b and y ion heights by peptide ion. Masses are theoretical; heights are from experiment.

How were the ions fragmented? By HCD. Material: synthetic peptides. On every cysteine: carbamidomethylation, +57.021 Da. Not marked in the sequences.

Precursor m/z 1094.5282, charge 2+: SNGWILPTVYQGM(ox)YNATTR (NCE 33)
175.119 7 y1+
202.082 11 b2+
259.104 27 b3+
276.167 4 y2+
377.214 5 y3+
445.183 36 b4+
448.251 5 y4+
558.267 26 b5+
562.294 7 y5+
671.351 10 b6+
725.358 9 y6+
759.356 9 y13++
815.898 4 y14++
872.393 3 y7+
929.415 18 y8+
968.520 1 b9+
1057.473 14 y9+
1220.536 30 y10+
1319.605 8 y11+
1420.653 7 y12+
1517.705 100 y13+
1630.789 22 y14+
1743.873 6 y15+

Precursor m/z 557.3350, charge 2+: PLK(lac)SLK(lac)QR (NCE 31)
175.119 38 y1+
211.144 31 b2+
303.178 15 y2+
411.260 45 b3+
452.267 16 y6++
498.292 14 b4+
503.294 17 y3+
508.809 7 y7++
611.376 2 b5+
616.378 23 y4+
703.410 96 y5+
811.492 6 b6+
903.526 100 y6+
1016.610 38 y7+

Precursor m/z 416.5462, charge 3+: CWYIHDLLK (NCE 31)
147.113 93 y1+
187.144 1 y3++
260.197 22 y2+
313.187 56 y5++
347.117 30 b2+
369.729 36 y6++
373.281 30 y3+
380.665 14 b5++
438.179 55 b6++
451.261 85 y7++
488.308 44 y4+
494.721 9 b7++
510.181 30 b3+
544.300 11 y8++
551.263 2 b8++
623.265 9 b4+
625.367 100 y5+
738.451 25 y6+
760.324 1 b5+
875.350 14 b6+
901.514 13 y7+
988.435 5 b7+

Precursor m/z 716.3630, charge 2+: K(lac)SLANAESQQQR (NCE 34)
175.119 78 y1+
288.155 51 b2+
303.178 20 y2+
329.182 10 b6++
401.239 72 b3+
431.236 12 y3+
472.277 18 b4+
559.295 17 y4+
646.327 61 y5+
775.369 67 y6+
786.399 33 b7+
846.406 61 y7+
960.449 100 y8+
1031.486 96 y9+
1144.571 54 y10+
1231.603 51 y11+

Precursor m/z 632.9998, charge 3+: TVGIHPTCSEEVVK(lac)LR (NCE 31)
175.119 100 y1+
201.123 20 b2+
244.663 1 y3++
258.145 1 b3+
288.203 10 y2+
294.197 6 y4++
353.698 1 b7++
488.319 18 y3+
508.288 4 b5+
516.290 1 y8++
587.388 26 y4+
605.341 2 b6+
686.456 15 y5+
706.388 2 b7+
815.499 17 y6+
866.419 1 b8+
944.541 3 y7+
1031.573 4 y8+